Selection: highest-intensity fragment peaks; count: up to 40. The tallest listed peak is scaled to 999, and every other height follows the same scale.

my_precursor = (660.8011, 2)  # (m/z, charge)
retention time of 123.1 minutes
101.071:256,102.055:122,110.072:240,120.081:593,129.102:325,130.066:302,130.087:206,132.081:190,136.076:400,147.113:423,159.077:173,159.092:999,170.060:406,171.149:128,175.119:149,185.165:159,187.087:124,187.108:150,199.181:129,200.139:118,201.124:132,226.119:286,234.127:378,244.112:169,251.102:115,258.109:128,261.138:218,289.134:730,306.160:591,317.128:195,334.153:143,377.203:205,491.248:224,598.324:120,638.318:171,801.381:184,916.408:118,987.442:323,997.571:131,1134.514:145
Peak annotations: 147.113: y1, 377.203: y3, 491.248: y4, 638.318: y5, 801.381: y6, 916.408: y7, 987.442: y8, 1134.514: y9, 334.153: b2, 129.102: y1-H2O, 130.087: y1-NH3, 306.160: a2, 102.055: imm E, 120.081: imm F, 136.076: imm Y, 159.092: imm W
Call: WFADYFNTEK
Match confidence: 99%
Chemical formula: C64H81N13O18 | Share of listed intensity explained: 50% | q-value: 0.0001 | Observed mass: 1319.588 Da | Residues whose order the peaks leave open: T8-E9

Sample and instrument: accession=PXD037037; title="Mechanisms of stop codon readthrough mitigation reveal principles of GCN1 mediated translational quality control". The study's record names Caenorhabditis elegans and Homo sapiens. Cleaved with trypsin. These are HCD spectra acquired on Q Exactive HF.